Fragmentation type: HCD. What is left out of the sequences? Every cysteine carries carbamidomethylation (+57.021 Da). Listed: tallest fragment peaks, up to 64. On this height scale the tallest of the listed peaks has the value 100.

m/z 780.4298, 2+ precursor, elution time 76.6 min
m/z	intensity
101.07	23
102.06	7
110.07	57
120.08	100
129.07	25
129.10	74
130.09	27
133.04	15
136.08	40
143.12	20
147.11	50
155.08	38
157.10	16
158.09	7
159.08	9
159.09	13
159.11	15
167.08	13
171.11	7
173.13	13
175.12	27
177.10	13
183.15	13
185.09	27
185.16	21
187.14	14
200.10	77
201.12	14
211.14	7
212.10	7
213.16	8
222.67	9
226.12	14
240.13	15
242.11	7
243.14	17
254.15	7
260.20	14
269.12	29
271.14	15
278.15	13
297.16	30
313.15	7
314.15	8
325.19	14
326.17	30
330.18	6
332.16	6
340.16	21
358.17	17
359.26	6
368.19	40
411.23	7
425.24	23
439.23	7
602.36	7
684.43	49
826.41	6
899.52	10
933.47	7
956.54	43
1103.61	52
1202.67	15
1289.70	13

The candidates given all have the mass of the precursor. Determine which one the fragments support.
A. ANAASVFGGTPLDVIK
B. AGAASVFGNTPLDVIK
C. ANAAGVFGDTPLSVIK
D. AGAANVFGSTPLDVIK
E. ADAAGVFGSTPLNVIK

Answer: B
Per candidate, the matched b and y ions number 5 for A, 13 for B, 3 for C, 8 for D and 3 for E.

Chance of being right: 0.90
Interpreted peaks: a2 = 101.07; immonium F = 120.08; b2 = 129.07; y1-H2O = 129.10; y1-NH3 = 130.09; y1 = 147.11; internal AS = 159.08; internal PL-CO = 183.15; internal VI-CO = 185.16; b3 = 200.10; internal PL = 211.14; internal VI = 213.16; a4 = 243.14; y2 = 260.20; b4 = 271.14; internal NTP = 313.15; internal PLD = 326.17; b5-H2O = 340.16; b5 = 358.17; y3 = 359.26; internal PLDV = 425.24; b6-H2O = 439.23; y6 = 684.43; y8 = 899.52; y9 = 956.54; y10 = 1103.61; y11 = 1202.67; y12 = 1289.70